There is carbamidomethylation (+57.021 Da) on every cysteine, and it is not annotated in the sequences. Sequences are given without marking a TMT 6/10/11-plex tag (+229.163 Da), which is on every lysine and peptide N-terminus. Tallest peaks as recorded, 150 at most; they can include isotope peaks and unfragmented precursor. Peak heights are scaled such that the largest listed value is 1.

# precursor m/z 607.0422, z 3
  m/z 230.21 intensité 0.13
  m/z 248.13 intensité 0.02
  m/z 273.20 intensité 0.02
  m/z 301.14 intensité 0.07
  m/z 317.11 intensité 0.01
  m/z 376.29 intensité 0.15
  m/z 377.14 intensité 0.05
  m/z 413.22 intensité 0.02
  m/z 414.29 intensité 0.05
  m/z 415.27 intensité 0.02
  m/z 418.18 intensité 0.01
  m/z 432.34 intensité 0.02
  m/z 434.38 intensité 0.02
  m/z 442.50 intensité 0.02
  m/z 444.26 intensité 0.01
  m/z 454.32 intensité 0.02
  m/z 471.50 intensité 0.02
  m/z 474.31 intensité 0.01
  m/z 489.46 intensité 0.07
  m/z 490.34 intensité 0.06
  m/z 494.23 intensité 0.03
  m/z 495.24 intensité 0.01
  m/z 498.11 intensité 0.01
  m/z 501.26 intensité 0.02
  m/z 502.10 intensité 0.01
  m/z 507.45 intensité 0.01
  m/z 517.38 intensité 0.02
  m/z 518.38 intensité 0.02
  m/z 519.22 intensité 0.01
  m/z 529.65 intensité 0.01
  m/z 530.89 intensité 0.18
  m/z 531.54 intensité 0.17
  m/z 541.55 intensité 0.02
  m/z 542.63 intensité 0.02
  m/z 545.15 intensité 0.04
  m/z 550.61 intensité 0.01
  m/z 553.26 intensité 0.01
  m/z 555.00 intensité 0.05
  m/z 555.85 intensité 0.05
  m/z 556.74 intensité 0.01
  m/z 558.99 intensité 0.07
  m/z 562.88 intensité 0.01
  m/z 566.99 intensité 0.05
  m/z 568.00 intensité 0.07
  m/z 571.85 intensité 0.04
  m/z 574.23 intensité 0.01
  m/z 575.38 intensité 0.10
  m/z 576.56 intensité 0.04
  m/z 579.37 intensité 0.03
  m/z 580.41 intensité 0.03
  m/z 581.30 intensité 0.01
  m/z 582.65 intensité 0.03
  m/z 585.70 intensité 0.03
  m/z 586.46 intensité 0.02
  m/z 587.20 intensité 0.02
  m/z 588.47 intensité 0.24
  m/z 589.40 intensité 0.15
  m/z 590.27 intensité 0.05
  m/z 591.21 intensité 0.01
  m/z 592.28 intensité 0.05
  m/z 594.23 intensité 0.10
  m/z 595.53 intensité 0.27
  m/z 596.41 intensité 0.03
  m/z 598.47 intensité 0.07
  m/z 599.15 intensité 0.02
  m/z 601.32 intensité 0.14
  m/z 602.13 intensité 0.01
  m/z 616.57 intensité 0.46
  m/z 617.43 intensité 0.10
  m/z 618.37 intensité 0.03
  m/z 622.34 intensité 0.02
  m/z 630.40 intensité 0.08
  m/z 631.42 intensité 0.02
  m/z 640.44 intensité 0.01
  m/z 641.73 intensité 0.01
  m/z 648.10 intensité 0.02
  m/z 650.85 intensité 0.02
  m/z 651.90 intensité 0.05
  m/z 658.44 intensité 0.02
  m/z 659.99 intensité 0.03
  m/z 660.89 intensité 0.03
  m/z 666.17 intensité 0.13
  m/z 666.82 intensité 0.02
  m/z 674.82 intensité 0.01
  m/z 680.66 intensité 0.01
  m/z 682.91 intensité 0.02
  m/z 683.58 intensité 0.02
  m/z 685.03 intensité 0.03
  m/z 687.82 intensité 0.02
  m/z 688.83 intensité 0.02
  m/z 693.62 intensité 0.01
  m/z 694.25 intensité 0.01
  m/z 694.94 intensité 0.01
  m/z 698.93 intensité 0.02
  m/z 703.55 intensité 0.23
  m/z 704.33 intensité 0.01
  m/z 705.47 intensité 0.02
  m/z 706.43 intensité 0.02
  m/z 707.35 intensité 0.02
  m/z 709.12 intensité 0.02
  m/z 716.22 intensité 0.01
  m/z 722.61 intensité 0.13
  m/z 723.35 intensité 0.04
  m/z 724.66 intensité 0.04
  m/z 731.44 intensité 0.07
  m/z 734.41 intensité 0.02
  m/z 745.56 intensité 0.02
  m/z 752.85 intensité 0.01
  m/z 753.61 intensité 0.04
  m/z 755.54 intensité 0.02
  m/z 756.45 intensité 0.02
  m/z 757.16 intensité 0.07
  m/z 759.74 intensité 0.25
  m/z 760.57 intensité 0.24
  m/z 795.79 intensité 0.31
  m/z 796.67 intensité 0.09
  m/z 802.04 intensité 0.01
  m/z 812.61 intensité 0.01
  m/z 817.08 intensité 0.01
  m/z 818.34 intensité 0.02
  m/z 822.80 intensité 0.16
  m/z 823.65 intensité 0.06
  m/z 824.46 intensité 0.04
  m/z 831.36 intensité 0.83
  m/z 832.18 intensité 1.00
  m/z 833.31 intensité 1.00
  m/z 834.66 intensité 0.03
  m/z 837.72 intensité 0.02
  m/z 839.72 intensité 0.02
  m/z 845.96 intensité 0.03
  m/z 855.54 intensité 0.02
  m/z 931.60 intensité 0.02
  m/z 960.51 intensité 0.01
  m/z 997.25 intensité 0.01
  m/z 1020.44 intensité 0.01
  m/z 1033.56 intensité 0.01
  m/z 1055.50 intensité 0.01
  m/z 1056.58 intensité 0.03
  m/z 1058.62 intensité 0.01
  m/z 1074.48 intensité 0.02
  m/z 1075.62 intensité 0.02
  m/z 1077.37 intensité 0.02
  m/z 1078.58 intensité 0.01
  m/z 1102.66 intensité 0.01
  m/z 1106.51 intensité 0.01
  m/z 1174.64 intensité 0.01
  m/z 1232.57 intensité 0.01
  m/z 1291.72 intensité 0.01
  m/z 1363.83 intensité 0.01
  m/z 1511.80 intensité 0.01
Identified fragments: y1 +K = 376.29; y2 +L = 489.46; y3 +V = 588.47; y5²⁺ +KD = 530.89; y6²⁺ +E = 595.53; y7²⁺ +E = 659.99; b1 +A = 301.14; b2 +L = 414.29; b4 +SE = 630.40; b6²⁺ +EK = 558.99; b7²⁺ +D = 616.57; b8²⁺ +V = 666.17; b9²⁺ +L = 722.61; y4 or y8²⁺ = 703.55; prec-H2O³⁺ = 601.32; y1 isotope = 377.14; b4 isotope = 631.42
Possible identities:
#1 ALSEEKDVLK, 0.99
PTMs: only the fixed ones; Elemental formula: C73[13C]12H146N15[15N]3O24; Calculated monoisotopic mass: 1818.1071 Da; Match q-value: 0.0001; Stretches of unproven order: none

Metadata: The sample was sourced from Homo sapiens. Sample details: fraction: 5. Digestion enzyme: trypsin. Fragment spectra were generated by CID and measured on Orbitrap Fusion Lumos. Fragment masses are of low resolution, good to about 0.5 m/z.